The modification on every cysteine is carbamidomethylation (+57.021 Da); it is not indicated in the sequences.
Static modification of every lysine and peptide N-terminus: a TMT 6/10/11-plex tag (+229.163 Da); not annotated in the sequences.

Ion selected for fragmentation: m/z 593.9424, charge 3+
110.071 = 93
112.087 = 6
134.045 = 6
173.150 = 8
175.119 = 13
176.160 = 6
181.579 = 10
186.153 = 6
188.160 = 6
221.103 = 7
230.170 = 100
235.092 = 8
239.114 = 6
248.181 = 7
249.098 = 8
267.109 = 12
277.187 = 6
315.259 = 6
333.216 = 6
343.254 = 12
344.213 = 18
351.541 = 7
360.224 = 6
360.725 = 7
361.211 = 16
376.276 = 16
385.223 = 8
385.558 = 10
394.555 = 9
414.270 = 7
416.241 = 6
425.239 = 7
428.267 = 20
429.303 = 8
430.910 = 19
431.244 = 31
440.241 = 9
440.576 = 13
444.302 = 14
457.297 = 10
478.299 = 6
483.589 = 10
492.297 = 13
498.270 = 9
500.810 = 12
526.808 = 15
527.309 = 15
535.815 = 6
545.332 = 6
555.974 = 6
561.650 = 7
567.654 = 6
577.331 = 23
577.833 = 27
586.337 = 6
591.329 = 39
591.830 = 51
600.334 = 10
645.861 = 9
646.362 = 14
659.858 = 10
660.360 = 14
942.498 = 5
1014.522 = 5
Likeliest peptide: MHKQS(ph)EHETD, 99%
Modified residues: phosphorylation on S5; Molecular formula: C65[13C]8H117N18[15N]2O27PS; Precursor error: -0.6 ppm; Protein: U3 small nucleolar RNA-associated protein 7, putative (PF3D7_0722600, Q8IBM7); Position in protein: 593-602; Observed mass: 1778.805 Da; Residues the ladder does not order: S5-E8
Identified fragments: imm H 110.071; y1 134.045; tag ion 230.170; y2 235.092; a1 333.216; b1 361.211; b3 2+ 428.267; b4 2+ 492.297; b2 498.270; b5-H3PO4 2+ 526.808; b5-H3PO4 2+ iso1 527.309; b6-H3PO4 2+ 591.329; b6-H3PO4 2+ iso1 591.830; b7-H3PO4 2+ 659.858; b7-H3PO4 2+ iso1 660.360

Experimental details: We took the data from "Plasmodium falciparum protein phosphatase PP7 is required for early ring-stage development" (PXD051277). Taxon: Plasmodium falciparum 3D7. Sample conditions: strain: 3D7 DiCre PP7-HA:loxP; material: schizonts (saponin-lysed parasite pellet); medium: RPMI 1640 with Albumax II in human erythrocytes; extract: SMOAC phosphopeptide enrichment, basic reversed-phase fractionation; tmt channels: vehicle (DMSO) vs rapamycin-induced PP7 disruption, 5 each; fraction: fraction 4. The digestion used trypsin. Instrument used: Orbitrap Eclipse. Fragmentation used: HCD.